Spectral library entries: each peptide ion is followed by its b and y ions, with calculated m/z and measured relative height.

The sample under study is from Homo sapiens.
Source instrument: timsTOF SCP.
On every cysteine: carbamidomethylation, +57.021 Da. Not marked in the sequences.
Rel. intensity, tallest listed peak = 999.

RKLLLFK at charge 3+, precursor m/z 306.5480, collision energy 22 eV
285.203 703 b(2)
294.181 450 y(2)
381.268 520 y(6)++
398.287 267 b(3)
407.265 999 y(3)
511.371 676 b(4)
520.349 971 y(4)
624.456 450 b(5)

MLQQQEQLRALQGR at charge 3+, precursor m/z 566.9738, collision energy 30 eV
232.140 124 y(2)
245.132 408 b(2)
350.714 398 y(6)++
360.199 365 y(3)
373.190 349 b(3)
407.256 419 y(7)++
471.286 500 y(8)++
473.283 854 y(4)
501.249 204 b(4)
535.807 666 y(9)++
544.320 532 y(5)
599.836 548 y(10)++
629.308 344 b(5)
663.865 913 y(11)++
727.895 999 y(12)++
784.437 763 y(13)++
813.505 279 y(7)

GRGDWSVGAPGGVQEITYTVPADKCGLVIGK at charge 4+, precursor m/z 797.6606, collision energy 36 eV
214.130 243 b(2)
330.148 599 b(6)++
386.178 547 b(4)
408.193 582 b(8)++
416.287 660 y(4)
530.795 182 y(10)++
549.260 339 b(12)++
572.258 356 b(5)
579.321 999 y(11)++
598.794 400 b(13)++
659.290 391 b(6)
662.823 426 b(14)++
727.345 513 b(15)++
746.423 209 y(7)
758.358 78 b(7)
783.887 287 b(16)++
811.435 478 y(15)++
815.379 504 b(8)
867.977 565 y(16)++
886.417 400 b(9)
932.498 608 y(17)++
996.527 330 y(18)++
1074.572 608 y(20)++
1097.512 78 b(12)
1157.635 391 y(11)

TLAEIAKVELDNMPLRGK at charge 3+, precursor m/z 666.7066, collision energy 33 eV
215.139 586 b(2)
285.690 565 y(5)++
286.176 492 b(3)
351.210 500 y(6)++
408.231 999 y(7)++
415.219 470 b(4)
465.745 630 y(8)++
473.319 652 y(4)
528.303 297 b(5)
570.372 405 y(5)
586.808 717 y(10)++
592.332 927 b(11)++
599.340 290 b(6)
636.342 326 y(11)++
700.390 767 y(12)++
701.413 405 y(6)
735.909 558 y(13)++
792.451 398 y(14)++
815.456 65 y(7)
819.942 579 b(15)++
826.503 319 b(8)
856.972 174 y(15)++
892.490 615 y(16)++
930.483 65 y(8)
955.546 319 b(9)
1043.567 174 y(9)
1068.630 232 b(10)
1172.609 138 y(10)
1183.657 145 b(11)
1271.678 239 y(11)

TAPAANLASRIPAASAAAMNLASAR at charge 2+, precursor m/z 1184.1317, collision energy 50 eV
341.182 999 b(4)
404.225 763 y(4)
412.219 400 b(5)
517.309 890 y(5)
526.262 745 b(6)
631.352 164 y(6)
639.346 781 b(7)
710.383 418 b(8)
833.430 872 y(8)